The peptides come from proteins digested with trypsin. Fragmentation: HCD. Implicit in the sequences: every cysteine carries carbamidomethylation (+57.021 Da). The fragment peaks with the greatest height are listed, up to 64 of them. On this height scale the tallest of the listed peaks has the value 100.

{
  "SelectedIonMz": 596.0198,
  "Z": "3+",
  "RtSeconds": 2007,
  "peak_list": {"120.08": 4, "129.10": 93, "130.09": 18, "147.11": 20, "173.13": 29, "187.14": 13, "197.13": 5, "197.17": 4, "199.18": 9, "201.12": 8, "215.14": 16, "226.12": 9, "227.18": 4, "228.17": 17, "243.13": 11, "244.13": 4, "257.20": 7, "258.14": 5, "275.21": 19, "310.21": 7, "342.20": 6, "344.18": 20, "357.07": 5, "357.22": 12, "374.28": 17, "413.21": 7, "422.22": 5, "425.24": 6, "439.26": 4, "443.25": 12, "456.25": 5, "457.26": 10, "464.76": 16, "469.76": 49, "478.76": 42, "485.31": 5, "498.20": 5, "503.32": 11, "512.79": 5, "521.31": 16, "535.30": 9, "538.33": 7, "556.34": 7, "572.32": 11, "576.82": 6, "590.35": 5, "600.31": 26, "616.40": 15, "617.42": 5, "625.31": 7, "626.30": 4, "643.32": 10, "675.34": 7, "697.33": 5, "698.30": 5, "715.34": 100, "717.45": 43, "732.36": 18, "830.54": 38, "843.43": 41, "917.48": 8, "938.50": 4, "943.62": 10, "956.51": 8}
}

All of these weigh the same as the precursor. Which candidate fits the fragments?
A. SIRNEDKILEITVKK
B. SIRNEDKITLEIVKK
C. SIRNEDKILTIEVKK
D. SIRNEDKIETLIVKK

Which one? C, SIRNEDKILTIEVKK.

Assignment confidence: 99%
Fragment ions: 129.10: y1-H2O; 130.09: y1-NH3; 147.11: y1; 173.13: a2; 187.14: int. LT-CO; 197.13: int. LT-H2O; 199.18: int. IL-CO; 201.12: b2; 215.14: int. LT; 227.18: int. IL; 228.17: int. VK; 243.13: int. IE; 244.13: int. DK; 257.20: y2-H2O; 275.21: y2; 342.20: int. IEV; 344.18: int. TIE; 357.22: b3; 374.28: y3; 413.21: b7-H2O 2+; 422.22: b7 2+; 443.25: int. TIEV; 457.26: int. LTIE; 469.76: b8-H2O 2+; 478.76: b8 2+; 485.31: y4-H2O; 503.32: y4; 535.30: b9 2+; 572.32: a5; 576.82: b10-H2O 2+; 600.31: b5; 616.40: y5; 697.33: b6-H2O; 715.34: b6; 717.45: y6; 830.54: y7; 843.43: b7; 938.50: b8-H2O; 943.62: y8; 956.51: b8